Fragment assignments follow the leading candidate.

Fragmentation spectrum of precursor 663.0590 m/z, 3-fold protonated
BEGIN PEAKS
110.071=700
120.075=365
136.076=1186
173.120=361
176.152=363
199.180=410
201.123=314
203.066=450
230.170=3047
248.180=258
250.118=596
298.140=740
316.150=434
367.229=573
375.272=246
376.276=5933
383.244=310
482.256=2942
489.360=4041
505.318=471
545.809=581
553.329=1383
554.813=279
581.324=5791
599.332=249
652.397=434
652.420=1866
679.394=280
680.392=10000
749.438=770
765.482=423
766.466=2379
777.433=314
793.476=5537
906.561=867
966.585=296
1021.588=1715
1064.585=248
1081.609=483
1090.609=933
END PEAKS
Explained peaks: b4 680.392, y1 376.276, b3 581.324, b5 793.476, y2 489.360, intact tag 230.170, b2 482.256, y4 766.466, y3 652.420, b7 1021.588, a3 553.329, immonium Y 136.076, b8-H2O 1090.609, b6 906.561, y4-NH3 749.438, internal LDS-H2O 298.140, immonium H 110.071, b8-H2O 2+ 545.809, b1 367.229, y7 1081.609, internal DS 203.066, a4 652.397, internal LDS 316.150, a5 765.482, internal SL 201.123, y6 966.585, b8 2+ 554.813, y7-NH3 1064.585
Leading candidate: (+229.16)-HDVVILDSLNYIK(+229.16)
How sure: 99%
Modifications: a TMT 6/10/11-plex tag on the N-terminus and a TMT 6/10/11-plex tag on K13
Chemical formula: C86[13C]8H153N19[15N]2O25
Precursor error: -0.2 ppm
Matched intensity: 93%
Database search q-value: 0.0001
Source protein: Protein KTI12 homolog (KTI12, Q96EK9)
Protein positions: 73-85
Protein's organism: Homo sapiens
Neutral mass: 1986.155 Da

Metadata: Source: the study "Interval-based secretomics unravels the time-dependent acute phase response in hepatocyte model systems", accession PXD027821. Organism: Homo sapiens. For digestion, trypsin was used. What were the spectra measured on? Q Exactive.